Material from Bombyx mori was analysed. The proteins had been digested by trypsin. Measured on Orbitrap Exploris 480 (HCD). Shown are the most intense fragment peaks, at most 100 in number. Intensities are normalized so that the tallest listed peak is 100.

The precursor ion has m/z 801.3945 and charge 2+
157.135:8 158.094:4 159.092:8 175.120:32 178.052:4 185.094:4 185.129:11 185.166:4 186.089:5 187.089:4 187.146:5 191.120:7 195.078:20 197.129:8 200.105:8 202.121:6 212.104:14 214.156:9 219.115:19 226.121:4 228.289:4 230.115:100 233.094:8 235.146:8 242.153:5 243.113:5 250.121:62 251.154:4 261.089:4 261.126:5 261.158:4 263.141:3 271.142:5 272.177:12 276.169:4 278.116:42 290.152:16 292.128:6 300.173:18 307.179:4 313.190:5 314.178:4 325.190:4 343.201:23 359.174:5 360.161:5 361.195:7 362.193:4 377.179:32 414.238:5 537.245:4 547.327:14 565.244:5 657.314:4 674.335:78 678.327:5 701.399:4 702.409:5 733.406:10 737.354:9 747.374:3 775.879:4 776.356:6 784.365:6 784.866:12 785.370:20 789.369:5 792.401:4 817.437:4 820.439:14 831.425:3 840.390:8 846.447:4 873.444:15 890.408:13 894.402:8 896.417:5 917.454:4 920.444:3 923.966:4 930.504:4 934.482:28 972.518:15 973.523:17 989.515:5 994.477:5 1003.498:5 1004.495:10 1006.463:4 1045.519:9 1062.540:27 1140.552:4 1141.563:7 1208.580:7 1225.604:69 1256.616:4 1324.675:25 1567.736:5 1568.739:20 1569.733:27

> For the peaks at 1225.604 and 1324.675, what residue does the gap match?
The observed gap, 99.071, agrees with the residue mass of valine (V), 99.068.

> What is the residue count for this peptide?
13 residues.

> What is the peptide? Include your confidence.
#1 NYVYQNSWGITTR [99%]

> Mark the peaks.
158.09 y1-NH3
159.09 immonium W
175.12 y1
250.12 a2
261.09 b2-NH3
276.17 y2
278.12 b2
359.17 b3-H2O
360.16 b3-NH3
547.33 y5
733.41 y6
820.44 y7
917.45 y8-NH3
934.48 y8
1045.52 y9-NH3
1062.54 y9
1208.58 y10-NH3
1225.60 y10
1324.68 y11
Probable second peptide in the scan: TQLAFAAQPSENHITDPC[Carbamidomethyl]LER (3+), giving b2 230.12, b3 343.20, b4 414.24, y5 674.34, y7 890.41, y8 1003.50, y9 1140.55, y13 1567.74